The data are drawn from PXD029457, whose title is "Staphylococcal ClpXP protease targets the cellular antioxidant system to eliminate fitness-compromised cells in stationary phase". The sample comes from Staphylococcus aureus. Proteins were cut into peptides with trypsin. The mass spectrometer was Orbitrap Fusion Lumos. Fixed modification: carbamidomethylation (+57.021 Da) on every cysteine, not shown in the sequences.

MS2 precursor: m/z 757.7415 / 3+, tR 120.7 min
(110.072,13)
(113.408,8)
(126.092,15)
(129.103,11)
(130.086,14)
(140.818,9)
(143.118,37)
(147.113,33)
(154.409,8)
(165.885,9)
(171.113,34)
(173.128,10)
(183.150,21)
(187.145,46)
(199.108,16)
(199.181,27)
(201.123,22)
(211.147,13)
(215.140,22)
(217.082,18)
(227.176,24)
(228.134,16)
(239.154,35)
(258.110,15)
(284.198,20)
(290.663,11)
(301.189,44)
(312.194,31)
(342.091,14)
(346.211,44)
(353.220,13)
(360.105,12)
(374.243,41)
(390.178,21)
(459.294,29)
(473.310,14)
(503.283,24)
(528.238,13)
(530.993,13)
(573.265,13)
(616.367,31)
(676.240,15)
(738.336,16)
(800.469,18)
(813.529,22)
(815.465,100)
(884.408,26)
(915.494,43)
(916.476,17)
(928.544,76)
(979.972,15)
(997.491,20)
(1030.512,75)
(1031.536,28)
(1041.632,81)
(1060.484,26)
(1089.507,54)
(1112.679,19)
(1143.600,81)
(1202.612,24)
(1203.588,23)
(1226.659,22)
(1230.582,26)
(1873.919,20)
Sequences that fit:
#1 AVLSLSDSEQEALIEQVIAQK 99%
Modified residues: none | Elemental formula: C98H167N25O36 | Share of listed intensity explained: 36% | Backbone bonds with an ion: 10 of 20 | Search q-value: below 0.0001 | Stretches of unproven order: A1-V2, S4-Q10, E15-V17, A19-Q20
Matched peaks: 147.113 y1+ | 346.211 y3+ | 459.294 y4+ | 815.465 y7+ | 928.544 y8+ | 1041.632 y9+ | 1112.679 y10+ | 171.113 b2+ | 284.198 b3+ | 1030.512 b10+ | 1230.582 b12+ | 129.103 y1-H2O+ | 130.086 y1-NH3+ | 353.220 b4-H2O+ | 143.118 a2+